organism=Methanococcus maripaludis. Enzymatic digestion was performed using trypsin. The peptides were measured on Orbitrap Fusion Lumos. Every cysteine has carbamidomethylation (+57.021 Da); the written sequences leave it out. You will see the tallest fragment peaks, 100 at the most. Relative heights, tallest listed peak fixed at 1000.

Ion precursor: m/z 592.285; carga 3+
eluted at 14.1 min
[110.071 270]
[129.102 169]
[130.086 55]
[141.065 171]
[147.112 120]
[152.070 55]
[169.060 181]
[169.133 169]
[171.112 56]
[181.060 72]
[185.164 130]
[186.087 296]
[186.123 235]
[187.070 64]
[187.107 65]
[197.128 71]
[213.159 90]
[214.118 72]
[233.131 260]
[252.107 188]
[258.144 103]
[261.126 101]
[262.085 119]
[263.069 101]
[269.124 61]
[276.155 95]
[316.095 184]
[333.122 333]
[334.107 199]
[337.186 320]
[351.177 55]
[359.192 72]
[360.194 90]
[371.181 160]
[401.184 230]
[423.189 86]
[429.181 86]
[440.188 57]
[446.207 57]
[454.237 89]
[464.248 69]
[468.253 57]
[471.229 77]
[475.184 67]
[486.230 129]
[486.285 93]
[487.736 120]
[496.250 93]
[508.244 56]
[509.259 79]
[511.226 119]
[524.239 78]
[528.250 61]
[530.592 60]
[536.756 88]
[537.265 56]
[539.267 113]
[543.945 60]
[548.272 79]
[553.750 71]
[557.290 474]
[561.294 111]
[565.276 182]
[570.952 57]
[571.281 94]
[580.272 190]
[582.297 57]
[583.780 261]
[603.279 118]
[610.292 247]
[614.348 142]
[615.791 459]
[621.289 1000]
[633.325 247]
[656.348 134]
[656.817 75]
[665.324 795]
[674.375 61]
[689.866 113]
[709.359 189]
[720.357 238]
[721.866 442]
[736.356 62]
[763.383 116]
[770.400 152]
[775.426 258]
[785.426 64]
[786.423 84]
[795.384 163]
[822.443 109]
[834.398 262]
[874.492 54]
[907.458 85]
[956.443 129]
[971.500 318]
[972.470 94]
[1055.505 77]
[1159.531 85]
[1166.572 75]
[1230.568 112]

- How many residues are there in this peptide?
  16 residues long.

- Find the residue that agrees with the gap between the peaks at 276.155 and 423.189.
  For a gap of 147.034, the match is methionine (M) with oxidation, with residue mass 147.035.

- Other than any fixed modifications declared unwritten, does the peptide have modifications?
  Yes, it bears oxidation on M3 and oxidation on M14.

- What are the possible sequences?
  {"ANM[+15.9949]IVASTHNVPTM[+15.9949]EK": 0.99}

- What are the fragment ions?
    110.071 imm H
  129.102 y1-H2O
  130.086 y1-NH3
  147.112 y1
  169.060 b2-NH3
  169.133 VP-CO internal
  171.112 VA internal
  185.164 IV-CO internal
  186.087 b2
  186.123 NV-CO internal
  197.128 VP internal
  213.159 IV internal
  214.118 NV internal
  233.131 M[+15.9949]I-CO internal
  252.107 HN internal
  258.144 y2-H2O
  261.126 M[+15.9949]I internal
  262.085 NM[+15.9949] internal
  269.124 b3-CH4SO
  276.155 y2
  316.095 b3-NH3
  333.122 b3
  351.177 HNV internal
  359.192 y3-CH4SO
  360.194 M[+15.9949]IV internal
  423.189 y3
  429.181 b4-NH3
  440.188 STHN internal
  446.207 b4
  454.237 y8-CH4SO^2
  471.229 b9^2
  475.184 PTM[+15.9949]E internal
  486.230 y8^2
  524.239 y4
  528.250 b10^2
  530.592 y14^3
  536.756 y9^2
  548.272 y10-CH4SO^2
  557.290 y5-CH4SO
  570.952 precursor-CH4SO^3
  571.281 precursor-CH4SO^3+i
  580.272 y10^2
  603.279 y5-H2O
  615.791 y11^2
  621.289 y5
  633.325 y12-CH4SO^2
  656.817 y12-NH3^2
  665.324 y12^2
  689.866 y13-CH4SO^2
  720.357 y6
  721.866 y13^2
  763.383 y14-CH4SO^2
  770.400 y7-CH4SO
  795.384 y14^2
  834.398 y7
  907.458 y8-CH4SO
  1159.531 y10
  1166.572 y11-CH4SO
  1230.568 y11